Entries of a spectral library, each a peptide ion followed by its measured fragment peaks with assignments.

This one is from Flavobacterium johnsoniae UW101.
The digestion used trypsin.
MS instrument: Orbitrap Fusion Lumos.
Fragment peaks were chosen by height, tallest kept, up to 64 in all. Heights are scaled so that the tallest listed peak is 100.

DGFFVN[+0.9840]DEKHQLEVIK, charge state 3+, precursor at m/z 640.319
153.620   9.6 / 173.055   25.6 (b(2)) / 201.767   10.5 / 207.111   33.6 / 214.154   14.6
219.148   77.3 (int(FV-CO)) / 231.060   20.1 (int(N[+0.9840]D)) / 235.107   27.3 / 240.134   12.4 / 243.134   13.4 (int(LE))
247.144   14.3 (int(FV)) / 260.195   49.4 (y(2)) / 267.147   36.9 (int(FF-CO)) / 275.101   25.0 / 295.143   13.7 (int(FF))
303.474   11.7 / 320.123   93.4 (b(3)) / 324.164   11.5 / 326.180   12.5 / 343.205   13.9
359.263   22.0 (y(3)) / 360.101   17.4 (int(N[+0.9840]DE)) / 409.245   13.6 / 547.758   14.1 / 548.258   22.0
556.320   15.3 / 575.157   13.4 / 601.390   15.3 (y(5)) / 607.238   14.4 / 607.321   19.7
611.570   15.6 / 619.838   29.4 (y(10)(2+)) / 644.853   14.8 / 677.350   100.0 (y(11)(2+)) / 718.376   15.6 (y(12)-NH3(2+))
726.884   42.9 (y(12)(2+)) / 729.448   43.5 (y(6)) / 753.316   18.9 / 800.417   32.9 (y(13)(2+)) / 800.920   46.8 (y(13)(2+)+i)
866.505   51.1 (y(7)) / 939.359   14.2 / 941.875   14.3 / 947.509   22.1 / 980.482   14.5
995.434   19.5 / 1094.508   57.4 / 1096.535   14.0 / 1207.581   17.9 / 1208.585   18.4
1353.697   34.7 (y(11)) / 1454.068   16.0
Confidence in the match: 0.98